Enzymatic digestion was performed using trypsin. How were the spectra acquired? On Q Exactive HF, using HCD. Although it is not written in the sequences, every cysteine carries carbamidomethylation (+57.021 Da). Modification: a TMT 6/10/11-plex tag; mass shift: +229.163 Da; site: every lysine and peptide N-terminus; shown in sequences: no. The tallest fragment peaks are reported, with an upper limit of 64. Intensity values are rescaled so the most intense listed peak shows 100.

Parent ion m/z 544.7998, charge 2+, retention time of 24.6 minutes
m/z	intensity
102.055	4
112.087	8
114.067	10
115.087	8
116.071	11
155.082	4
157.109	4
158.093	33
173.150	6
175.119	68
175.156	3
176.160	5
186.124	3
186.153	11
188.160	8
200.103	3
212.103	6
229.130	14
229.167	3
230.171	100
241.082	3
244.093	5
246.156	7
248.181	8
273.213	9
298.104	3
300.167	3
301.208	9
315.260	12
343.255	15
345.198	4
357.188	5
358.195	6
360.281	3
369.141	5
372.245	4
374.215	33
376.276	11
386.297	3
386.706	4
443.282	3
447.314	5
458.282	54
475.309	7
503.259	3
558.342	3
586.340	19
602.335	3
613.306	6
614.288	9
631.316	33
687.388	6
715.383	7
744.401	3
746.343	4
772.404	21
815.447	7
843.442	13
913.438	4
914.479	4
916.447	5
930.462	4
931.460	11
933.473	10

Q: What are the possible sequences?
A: LDQEGAAR
Reliability: 99%
Alternatives: none

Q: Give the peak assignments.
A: 230.171 = cleaved tag, 175.119 = y1, 458.282 = b2, 374.215 = y4, 158.093 = y1-NH3, 631.316 = y6, 772.404 = b5, 586.340 = b3, 343.255 = b1, 229.130 = y2-NH3, 843.442 = b6, 315.260 = a1, 614.288 = y6-NH3, 112.087 = immonium R-NH3, 715.383 = b4, 815.447 = a6, 246.156 = y2, 613.306 = y6-H2O, 687.388 = a4, 244.093 = int(DQ), 357.188 = y4-NH3, 157.109 = y1-H2O, 914.479 = b7, 102.055 = immonium E, 746.343 = y7, 558.342 = a3, 503.259 = y5, 300.167 = y3-NH3, 200.103 = int(GAA)

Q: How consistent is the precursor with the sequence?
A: Since the calculated m/z is 544.7985, the error works out to +2.4 ppm.